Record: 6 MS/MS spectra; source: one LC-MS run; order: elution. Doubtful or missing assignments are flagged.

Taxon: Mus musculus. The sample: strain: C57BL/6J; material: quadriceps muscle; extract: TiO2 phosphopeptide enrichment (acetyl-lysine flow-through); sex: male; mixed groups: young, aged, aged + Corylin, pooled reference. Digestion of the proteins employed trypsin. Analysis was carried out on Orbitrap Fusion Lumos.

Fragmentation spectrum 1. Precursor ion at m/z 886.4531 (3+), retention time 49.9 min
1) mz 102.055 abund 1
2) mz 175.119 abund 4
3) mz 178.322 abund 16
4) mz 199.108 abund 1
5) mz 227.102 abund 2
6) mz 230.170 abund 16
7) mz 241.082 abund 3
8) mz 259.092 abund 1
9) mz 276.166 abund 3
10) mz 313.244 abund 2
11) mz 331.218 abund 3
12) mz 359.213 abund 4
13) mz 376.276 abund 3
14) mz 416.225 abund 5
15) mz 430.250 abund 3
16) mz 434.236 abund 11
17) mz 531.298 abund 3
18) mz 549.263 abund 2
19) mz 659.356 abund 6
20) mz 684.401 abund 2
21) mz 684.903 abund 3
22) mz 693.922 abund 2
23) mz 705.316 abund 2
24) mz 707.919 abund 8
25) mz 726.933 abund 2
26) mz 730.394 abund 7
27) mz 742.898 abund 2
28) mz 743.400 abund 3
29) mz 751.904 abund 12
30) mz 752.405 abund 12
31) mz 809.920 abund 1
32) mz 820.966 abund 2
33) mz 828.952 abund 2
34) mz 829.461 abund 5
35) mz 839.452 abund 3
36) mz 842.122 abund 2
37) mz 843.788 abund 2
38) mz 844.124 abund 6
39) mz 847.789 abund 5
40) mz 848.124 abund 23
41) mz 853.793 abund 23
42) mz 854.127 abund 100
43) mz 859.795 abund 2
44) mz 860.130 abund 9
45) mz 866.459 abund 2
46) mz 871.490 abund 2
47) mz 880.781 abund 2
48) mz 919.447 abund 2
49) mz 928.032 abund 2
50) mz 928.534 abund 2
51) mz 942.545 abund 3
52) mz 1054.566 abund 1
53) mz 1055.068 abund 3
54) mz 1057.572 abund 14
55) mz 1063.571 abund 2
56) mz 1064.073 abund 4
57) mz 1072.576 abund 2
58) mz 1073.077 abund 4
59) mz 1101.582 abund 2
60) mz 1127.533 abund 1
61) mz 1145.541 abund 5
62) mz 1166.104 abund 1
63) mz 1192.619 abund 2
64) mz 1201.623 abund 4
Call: (tmt)-EATQAVLDK(tmt)PETLS(ph)SDASTR
Confidence: about even, 50%
Could also be: (tmt)-EATQAVLDK(tmt)PETLSS(ph)DASTR (about even, 45%)
Measured neutral mass: 2656.337 Da
Matched peaks (first sequence): parent-H3PO4+++ = 853.79, cleaved tag = 230.17, b8 = 1057.57, y12-H3PO4++ M+1 = 752.41, y12-H3PO4++ = 751.90, y4 = 434.24, b9++ = 707.92, b5 = 730.39, b4 = 659.36, y4-H2O = 416.23, b6 = 829.46, y11-H3PO4 = 1145.54, y1 = 175.12, b1 = 359.21, b16-H3PO4++ M+1 = 1064.07, b2 = 430.25, b3 = 531.30, b7 = 942.55, a1 = 331.22, y2 = 276.17, b11++ = 820.97, y9-H3PO4 = 919.45, b13++ M+1 = 928.53, y7-H3PO4 = 705.32, b16-H3PO4++ = 1063.57, b12++ = 871.49, b13++ = 928.03, parent-NH3+++ = 880.78, y5 = 549.26, imm E = 102.06

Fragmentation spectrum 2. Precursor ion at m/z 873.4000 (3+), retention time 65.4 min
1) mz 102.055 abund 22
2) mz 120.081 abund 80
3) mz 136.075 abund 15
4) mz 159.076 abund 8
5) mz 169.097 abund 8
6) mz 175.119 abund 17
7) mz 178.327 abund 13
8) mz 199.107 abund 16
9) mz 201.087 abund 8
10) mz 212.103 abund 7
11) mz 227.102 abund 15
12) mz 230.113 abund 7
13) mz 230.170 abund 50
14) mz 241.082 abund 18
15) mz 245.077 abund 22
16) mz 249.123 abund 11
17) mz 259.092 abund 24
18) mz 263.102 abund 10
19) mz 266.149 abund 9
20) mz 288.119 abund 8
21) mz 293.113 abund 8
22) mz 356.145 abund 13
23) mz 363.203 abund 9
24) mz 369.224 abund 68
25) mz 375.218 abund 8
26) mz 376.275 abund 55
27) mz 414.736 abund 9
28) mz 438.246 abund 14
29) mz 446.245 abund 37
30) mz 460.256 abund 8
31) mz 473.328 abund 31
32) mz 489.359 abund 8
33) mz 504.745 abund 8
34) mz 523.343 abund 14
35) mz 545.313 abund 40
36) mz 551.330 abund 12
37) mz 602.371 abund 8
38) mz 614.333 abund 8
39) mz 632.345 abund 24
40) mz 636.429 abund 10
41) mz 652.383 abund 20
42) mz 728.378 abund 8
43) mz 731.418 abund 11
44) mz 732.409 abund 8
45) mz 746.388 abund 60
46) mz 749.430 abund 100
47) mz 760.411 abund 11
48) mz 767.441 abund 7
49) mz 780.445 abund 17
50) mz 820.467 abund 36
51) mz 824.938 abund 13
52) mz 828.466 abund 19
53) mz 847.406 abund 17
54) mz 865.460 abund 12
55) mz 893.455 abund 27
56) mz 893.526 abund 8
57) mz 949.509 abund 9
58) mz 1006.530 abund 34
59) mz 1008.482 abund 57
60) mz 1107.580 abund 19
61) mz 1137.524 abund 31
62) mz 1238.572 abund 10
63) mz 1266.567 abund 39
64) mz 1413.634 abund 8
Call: (tmt)-TDVSNFDEEFTGEAPTLS(ph)PPR
Confidence: almost certain, 99%
Mods: a TMT 6/10/11-plex tag on the N-terminus and phosphorylation on S18
Intensity explained: 74%
Measured neutral mass: 2617.178 Da
Matched peaks: y7-H3PO4 = 749.43, imm F = 120.08, y3 = 369.22, b5 = 746.39, b7 = 1008.48, cleaved tag = 230.17, b3 = 545.31, b9 = 1266.57, b2 = 446.25, y8-H3PO4 = 820.47, y10-H3PO4 = 1006.53, b8 = 1137.52, b6 = 893.46, internal-EE = 259.09, b4 = 632.35, imm E = 102.06, internal-DE = 245.08, y6-H3PO4 = 652.38, y11-H3PO4 = 1107.58, internal-EE-H2O = 241.08, y1 = 175.12, y7 = 847.41, internal-PT = 199.11, y4-H3PO4 = 438.25, a6 = 865.46, y5-H3PO4 = 551.33, internal-FT = 249.12, internal-FD = 263.10, a9 = 1238.57, y9-H3PO4 = 949.51, y7-H3PO4++ = 375.22, b5-H2O = 728.38, internal-TG = 159.08, internal-TGE = 288.12, internal-AP = 169.10, b10 = 1413.63, b4-H2O = 614.33, internal-EA = 201.09

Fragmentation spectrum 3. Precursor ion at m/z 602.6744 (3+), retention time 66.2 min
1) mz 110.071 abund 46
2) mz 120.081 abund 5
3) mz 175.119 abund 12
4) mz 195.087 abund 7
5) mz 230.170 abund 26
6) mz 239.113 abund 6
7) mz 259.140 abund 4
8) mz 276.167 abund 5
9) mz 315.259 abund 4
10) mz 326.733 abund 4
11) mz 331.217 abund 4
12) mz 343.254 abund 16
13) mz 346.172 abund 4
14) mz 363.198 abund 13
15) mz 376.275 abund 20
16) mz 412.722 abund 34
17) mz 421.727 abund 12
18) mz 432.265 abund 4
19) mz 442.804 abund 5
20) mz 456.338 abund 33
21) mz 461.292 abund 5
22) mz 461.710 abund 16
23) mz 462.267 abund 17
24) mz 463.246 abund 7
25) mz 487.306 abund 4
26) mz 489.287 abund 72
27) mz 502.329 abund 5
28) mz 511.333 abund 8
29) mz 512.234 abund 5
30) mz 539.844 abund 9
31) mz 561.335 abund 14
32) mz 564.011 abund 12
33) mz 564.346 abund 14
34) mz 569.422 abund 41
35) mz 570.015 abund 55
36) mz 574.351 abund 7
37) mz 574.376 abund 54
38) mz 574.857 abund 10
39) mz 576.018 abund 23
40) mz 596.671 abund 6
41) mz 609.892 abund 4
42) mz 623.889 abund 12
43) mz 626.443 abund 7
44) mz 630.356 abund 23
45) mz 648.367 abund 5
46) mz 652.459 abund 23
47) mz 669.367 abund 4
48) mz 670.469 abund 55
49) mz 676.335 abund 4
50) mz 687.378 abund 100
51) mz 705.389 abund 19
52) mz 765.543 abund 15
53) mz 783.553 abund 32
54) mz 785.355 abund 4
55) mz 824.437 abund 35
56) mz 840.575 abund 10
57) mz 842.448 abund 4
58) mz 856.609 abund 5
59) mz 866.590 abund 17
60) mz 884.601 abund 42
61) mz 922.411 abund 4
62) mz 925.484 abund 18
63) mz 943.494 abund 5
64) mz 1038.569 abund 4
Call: (tmt)-LILTLTHGS(ph)VVSTR
Confidence: almost certain, 99%
Mods: a TMT 6/10/11-plex tag on the N-terminus and phosphorylation on S9
Intensity explained: 73%
Measured neutral mass: 1805.001 Da
Matched peaks: y7-H3PO4 = 687.38, b4 = 670.47, parent-H3PO4+++ = 570.02, imm H = 110.07, b6 = 884.60, b3 = 569.42, y8-H3PO4 = 824.44, y8-H3PO4++ = 412.72, b2 = 456.34, b5 = 783.55, cleaved tag = 230.17, b4-H2O = 652.46, y6-H3PO4 = 630.36, y9-H3PO4 = 925.48, b6-H2O = 866.59, y4 = 462.27, b1 = 343.25, y8++ = 461.71, b5-H2O = 765.54, y5 = 561.34, y3 = 363.20, b10-H3PO4++ = 623.89, y1 = 175.12, b9-H3PO4++ M+1 = 574.86, b8++ = 539.84, b7++ = 511.33, b9-H3PO4++ = 574.35, internal-HG = 195.09, y9-H3PO4++ = 463.25, internal-TH = 239.11, parent-H2O+++ = 596.67, y2 = 276.17, b7-H2O++ = 502.33, y9++ = 512.23, a6 = 856.61, a1 = 315.26, y7 = 785.36, y3-NH3 = 346.17, y10-H3PO4 = 1038.57, y2-NH3 = 259.14, y8 = 922.41

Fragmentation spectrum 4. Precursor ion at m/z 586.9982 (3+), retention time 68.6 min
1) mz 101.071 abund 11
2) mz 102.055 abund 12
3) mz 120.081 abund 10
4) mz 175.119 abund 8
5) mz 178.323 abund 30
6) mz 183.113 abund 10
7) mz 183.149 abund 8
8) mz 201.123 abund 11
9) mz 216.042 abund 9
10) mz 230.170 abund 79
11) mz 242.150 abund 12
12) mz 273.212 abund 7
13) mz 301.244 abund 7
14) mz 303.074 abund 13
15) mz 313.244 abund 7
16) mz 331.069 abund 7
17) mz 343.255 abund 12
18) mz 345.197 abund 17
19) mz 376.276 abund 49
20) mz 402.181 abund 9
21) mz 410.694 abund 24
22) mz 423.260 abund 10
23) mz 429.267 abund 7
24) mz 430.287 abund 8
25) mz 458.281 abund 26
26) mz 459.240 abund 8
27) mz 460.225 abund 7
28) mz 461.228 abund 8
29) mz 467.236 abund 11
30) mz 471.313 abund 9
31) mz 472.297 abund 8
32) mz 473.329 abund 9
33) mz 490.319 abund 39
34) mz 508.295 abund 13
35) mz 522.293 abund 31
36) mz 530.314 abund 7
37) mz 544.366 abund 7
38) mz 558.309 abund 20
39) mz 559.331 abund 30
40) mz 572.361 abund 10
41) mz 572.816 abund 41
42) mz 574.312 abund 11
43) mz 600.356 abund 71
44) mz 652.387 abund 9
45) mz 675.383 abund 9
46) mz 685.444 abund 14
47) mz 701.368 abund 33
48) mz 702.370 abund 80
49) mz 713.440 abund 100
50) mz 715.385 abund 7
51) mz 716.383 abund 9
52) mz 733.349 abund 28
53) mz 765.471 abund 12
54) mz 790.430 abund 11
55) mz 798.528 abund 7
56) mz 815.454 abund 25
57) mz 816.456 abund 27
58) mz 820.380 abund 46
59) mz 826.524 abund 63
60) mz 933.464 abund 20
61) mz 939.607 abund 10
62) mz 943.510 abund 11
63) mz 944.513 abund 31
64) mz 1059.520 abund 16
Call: (tmt)-LQELILSY(ph)NK(tmt)
Confidence: almost certain, 99%
Mods: a TMT 6/10/11-plex tag on the N-terminus, phosphorylation on Y8 and a TMT 6/10/11-plex tag on K10
Intensity explained: 48%
Measured neutral mass: 1757.973 Da
Matched peaks: b4 = 713.44, cleaved tag = 230.17, b3 = 600.36, b5 = 826.52, y1 = 376.28, y4 = 820.38, y2 = 490.32, y3 = 733.35, y4++ = 410.69, y5 = 933.46, a4 = 685.44, imm E = 102.06, b1 = 343.26, imm Q = 101.07, y5++ = 467.24, b6 = 939.61, a3 = 572.36, y4-NH3++ = 402.18, b2 = 471.31, imm Y(ph) = 216.04, a5 = 798.53

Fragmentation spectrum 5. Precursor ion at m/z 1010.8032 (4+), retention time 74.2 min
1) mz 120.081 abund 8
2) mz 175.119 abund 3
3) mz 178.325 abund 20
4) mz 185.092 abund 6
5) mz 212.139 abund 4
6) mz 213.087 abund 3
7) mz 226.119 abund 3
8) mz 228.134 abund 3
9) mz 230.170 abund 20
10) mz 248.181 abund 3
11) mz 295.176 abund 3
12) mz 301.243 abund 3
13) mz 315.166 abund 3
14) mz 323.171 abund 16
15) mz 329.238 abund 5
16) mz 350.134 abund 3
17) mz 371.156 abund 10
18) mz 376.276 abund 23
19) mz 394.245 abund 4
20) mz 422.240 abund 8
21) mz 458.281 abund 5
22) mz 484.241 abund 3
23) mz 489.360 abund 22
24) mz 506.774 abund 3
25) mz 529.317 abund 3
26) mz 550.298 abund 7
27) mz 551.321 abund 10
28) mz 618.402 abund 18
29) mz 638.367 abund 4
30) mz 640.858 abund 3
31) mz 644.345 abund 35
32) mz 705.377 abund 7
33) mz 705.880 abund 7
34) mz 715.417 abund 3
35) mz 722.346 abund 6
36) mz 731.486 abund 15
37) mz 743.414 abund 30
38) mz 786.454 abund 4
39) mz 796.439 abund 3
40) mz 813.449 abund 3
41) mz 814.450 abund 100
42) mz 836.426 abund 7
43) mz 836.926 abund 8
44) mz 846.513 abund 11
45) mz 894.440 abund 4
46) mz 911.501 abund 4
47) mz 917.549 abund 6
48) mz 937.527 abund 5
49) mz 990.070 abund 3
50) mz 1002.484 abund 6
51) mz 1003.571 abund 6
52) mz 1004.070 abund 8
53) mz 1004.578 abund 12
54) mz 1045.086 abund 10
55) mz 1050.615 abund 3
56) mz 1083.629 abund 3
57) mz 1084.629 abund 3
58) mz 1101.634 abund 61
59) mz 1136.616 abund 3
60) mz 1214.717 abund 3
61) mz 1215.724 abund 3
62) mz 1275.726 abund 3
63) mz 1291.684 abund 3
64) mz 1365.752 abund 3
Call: (tmt)-VEADVAPPQVQGDLK(tmt)T(ph)PDLSVQLPSADLELK(tmt)
Confidence: highly likely, 85%
Could also be: (tmt)-VEADVAPPQVQGDLK(tmt)TPDLS(ph)VQLPSADLELK(tmt) (less likely, 10%)
Mods: a TMT 6/10/11-plex tag on the N-terminus, a TMT 6/10/11-plex tag on K15, phosphorylation on T16 and a TMT 6/10/11-plex tag on K31
Intensity explained: 80%
Measured neutral mass: 4039.184 Da
Matched peaks (first sequence): b6 = 814.45, y8 = 1101.63, b4 = 644.35, b5 = 743.41, y1 = 376.28, y2 = 489.36, cleaved tag = 230.17, y3 = 618.40, internal-PPQ = 323.17, y4 = 731.49, y7 = 1004.58, y5 = 846.51, internal-PSAD = 371.16, b16-H3PO4++ = 1045.09, y8++ = 551.32, b15++ M+1 = 1004.07, internal-PPQV = 422.24, internal-PPQVQ = 550.30, y6 = 917.55, b15++ = 1003.57, internal-PS = 185.09, b1 = 329.24, b2 = 458.28, b7 = 911.50, a6 = 786.45, b9 = 1136.62, internal-QV = 228.13, internal-PQ = 226.12, y9 M+1 = 1215.72, b6-H2O = 796.44, y9 = 1214.72, internal-SVQ = 315.17, internal-PD = 213.09, a5 = 715.42, b3 = 529.32, internal-PSADL = 484.24, y8-H2O M+1 = 1084.63, a1 = 301.24, y8-H2O = 1083.63

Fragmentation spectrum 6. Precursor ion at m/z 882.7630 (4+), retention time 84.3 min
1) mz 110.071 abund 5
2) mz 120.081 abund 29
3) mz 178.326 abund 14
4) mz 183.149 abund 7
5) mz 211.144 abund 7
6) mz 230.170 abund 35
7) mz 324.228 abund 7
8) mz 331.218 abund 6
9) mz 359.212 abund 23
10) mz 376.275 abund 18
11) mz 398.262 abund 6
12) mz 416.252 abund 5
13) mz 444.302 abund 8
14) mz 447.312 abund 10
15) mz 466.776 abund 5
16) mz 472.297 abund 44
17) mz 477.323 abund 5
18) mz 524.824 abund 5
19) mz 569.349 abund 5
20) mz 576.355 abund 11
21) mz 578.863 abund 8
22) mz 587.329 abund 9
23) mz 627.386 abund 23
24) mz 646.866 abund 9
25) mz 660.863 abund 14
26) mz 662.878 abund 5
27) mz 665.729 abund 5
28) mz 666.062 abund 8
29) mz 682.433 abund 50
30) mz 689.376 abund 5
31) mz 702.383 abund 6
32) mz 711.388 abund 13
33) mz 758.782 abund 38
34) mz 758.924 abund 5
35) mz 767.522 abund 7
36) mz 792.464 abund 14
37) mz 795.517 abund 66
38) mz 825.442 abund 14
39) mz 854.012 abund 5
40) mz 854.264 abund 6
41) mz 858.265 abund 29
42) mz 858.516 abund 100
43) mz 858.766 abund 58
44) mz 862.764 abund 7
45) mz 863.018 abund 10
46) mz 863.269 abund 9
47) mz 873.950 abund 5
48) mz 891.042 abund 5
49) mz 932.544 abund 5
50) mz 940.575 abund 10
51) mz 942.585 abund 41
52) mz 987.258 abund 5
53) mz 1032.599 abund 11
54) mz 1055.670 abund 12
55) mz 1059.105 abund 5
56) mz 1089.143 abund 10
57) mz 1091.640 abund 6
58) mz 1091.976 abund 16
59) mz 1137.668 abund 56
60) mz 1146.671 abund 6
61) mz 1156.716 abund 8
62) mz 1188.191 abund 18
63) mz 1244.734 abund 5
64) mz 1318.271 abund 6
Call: (tmt)-ELPLIFITPLS(ph)DVK(tmt)VFEK(tmt)DEAK(tmt)
Confidence: almost certain, 99%
Mods: a TMT 6/10/11-plex tag on the N-terminus, phosphorylation on S11, a TMT 6/10/11-plex tag on K14, a TMT 6/10/11-plex tag on K18 and a TMT 6/10/11-plex tag on K22
Intensity explained: 74%
Measured neutral mass: 3527.023 Da
Matched peaks: parent-H3PO4++++ M+1 = 858.52, b5 = 795.52, parent-H3PO4++++ M+2 = 858.77, y14-H3PO4++ = 1137.67, b4 = 682.43, b2 = 472.30, b6 = 942.59, cleaved tag = 230.17, imm F = 120.08, parent-H3PO4++++ = 858.27, y10+++ = 627.39, b1 = 359.21, y1 = 376.28, y15-H3PO4++ = 1188.19, b7 = 1055.67, y12-H3PO4++ = 1032.60, y3 = 576.36, y13-H3PO4++ = 1089.14, y2 = 447.31, y10++ = 940.58, y11+++ M+1 = 666.06, a2 = 444.30, b8 = 1156.72, internal-LPL = 324.23, internal-LP = 211.14, a5 = 767.52, internal-LP-CO = 183.15, a1 = 331.22, y17-H3PO4++ = 1318.27, y5++ = 524.82, y11+++ = 665.73, y16-H3PO4++ = 1244.73, b3 = 569.35, y7++ = 662.88, y9++ = 891.04